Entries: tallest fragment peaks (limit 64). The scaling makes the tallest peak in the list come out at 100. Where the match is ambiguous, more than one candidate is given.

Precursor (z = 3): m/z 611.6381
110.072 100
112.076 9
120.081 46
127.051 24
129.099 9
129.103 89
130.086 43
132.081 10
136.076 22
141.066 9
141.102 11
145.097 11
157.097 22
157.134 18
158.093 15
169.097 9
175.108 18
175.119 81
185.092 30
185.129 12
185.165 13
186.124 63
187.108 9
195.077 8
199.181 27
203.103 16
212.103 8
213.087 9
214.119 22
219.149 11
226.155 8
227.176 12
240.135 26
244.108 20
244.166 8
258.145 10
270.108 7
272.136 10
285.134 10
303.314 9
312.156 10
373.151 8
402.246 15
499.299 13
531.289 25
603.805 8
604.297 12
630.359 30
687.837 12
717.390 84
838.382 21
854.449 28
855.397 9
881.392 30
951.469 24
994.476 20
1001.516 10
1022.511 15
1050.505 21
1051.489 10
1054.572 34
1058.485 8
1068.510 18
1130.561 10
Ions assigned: 175.119: y1 +R; 402.246: y3 +LN; 531.289: y4 +E; 630.359: y5 +V; 717.390: y6 +S; 854.449: y7 +H; 1001.516: y8 +F; 1130.561: y9 +E; 203.103: b2 +TT; 158.093: y1-NH3; 272.136: y2-NH3; 185.092: b2-H2O; 175.108: a2; 373.151: int. GWE; 110.072: immonium H; 120.081: immonium F
Call: TTEKGWEFHSVELNR
Confidence in the match: firm, 99%
Could also be: none
PTMs: none
Share of listed intensity explained: 38%
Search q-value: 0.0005
Source protein: Isoform 2 of Endosome/lysosome-associated apoptosis and autophagy regulator 1 (Elapor1, A2AFS3-2)
Residues the ladder does not order: E3-W6, L13-N14

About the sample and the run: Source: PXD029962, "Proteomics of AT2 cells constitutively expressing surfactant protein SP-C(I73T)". The analysed material came from Mus musculus. Sample conditions: strain: C57BL/6J; material: isolated lung alveolar type 2 cells; genotype: Sftpc I73T knock-in (I73T/CreERT). Enzyme used for proteolysis: trypsin. Mass spectrometer: Q Exactive HF. Fragmentation method: HCD.